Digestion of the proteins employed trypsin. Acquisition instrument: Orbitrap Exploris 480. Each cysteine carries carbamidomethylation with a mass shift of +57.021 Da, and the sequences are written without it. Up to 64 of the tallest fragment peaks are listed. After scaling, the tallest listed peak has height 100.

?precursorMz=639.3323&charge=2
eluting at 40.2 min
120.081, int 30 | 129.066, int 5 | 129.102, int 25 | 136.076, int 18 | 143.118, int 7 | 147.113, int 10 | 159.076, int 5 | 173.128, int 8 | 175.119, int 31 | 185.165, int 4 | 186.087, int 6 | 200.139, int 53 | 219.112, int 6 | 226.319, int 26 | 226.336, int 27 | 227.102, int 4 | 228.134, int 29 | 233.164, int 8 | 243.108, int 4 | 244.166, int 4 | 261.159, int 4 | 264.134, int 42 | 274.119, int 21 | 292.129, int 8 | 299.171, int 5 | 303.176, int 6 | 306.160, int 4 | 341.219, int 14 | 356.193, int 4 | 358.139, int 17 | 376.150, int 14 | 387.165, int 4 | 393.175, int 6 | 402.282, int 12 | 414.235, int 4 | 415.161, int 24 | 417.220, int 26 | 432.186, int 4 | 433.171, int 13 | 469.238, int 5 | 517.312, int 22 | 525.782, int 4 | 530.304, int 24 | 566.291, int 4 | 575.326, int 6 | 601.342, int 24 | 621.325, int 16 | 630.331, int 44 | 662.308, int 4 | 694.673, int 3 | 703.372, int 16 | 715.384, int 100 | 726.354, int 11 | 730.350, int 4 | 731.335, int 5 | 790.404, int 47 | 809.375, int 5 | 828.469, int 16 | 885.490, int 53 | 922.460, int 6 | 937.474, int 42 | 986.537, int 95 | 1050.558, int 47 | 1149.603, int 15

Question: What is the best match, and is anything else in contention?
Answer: QYTGINAINQR
Reliability: 99%

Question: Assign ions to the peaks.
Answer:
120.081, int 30 [?] | 129.066, int 5 [?] | 129.102, int 25 [?] | 136.076, int 18 [immonium Y] | 143.118, int 7 [?] | 147.113, int 10 [?] | 159.076, int 5 [int TG] | 173.128, int 8 [?] | 175.119, int 31 [y1] | 185.165, int 4 [?] | 186.087, int 6 [int NA] | 200.139, int 53 [?] | 219.112, int 6 [?] | 226.319, int 26 [?] | 226.336, int 27 [?] | 227.102, int 4 [?] | 228.134, int 29 [?] | 233.164, int 8 [?] | 243.108, int 4 [int NQ] | 244.166, int 4 [?] | 261.159, int 4 [?] | 264.134, int 42 [a2] | 274.119, int 21 [b2-H2O] | 292.129, int 8 [b2] | 299.171, int 5 [int INA] | 303.176, int 6 [y2] | 306.160, int 4 [?] | 341.219, int 14 [?] | 356.193, int 4 [int INQ] | 358.139, int 17 [?] | 376.150, int 14 [b3-NH3] | 387.165, int 4 [?] | 393.175, int 6 [b3] | 402.282, int 12 [?] | 414.235, int 4 [?] | 415.161, int 24 [?] | 417.220, int 26 [y3] | 432.186, int 4 [b4-H2O] | 433.171, int 13 [b4-NH3] | 469.238, int 5 [?] | 517.312, int 22 [?] | 525.782, int 4 [?] | 530.304, int 24 [y4] | 566.291, int 4 [?] | 575.326, int 6 [?] | 601.342, int 24 [y5] | 621.325, int 16 [?] | 630.331, int 44 [precursor-H2O(2+)] | 662.308, int 4 [?] | 694.673, int 3 [?] | 703.372, int 16 [?] | 715.384, int 100 [y6] | 726.354, int 11 [?] | 730.350, int 4 [b7-H2O] | 731.335, int 5 [b7-NH3] | 790.404, int 47 [?] | 809.375, int 5 [?] | 828.469, int 16 [y7] | 885.490, int 53 [y8] | 922.460, int 6 [?] | 937.474, int 42 [?] | 986.537, int 95 [y9] | 1050.558, int 47 [?] | 1149.603, int 15 [y10]
Looks chimeric with: QVLFSADDRVK, charge 2, m/z 639.35; its peaks: 147.113 -> y1; 228.134 -> b2; 341.219 -> b3; 402.282 -> y3; 517.312 -> y4; 703.372 -> y6; 790.404 -> y7; 937.474 -> y8; 1050.558 -> y9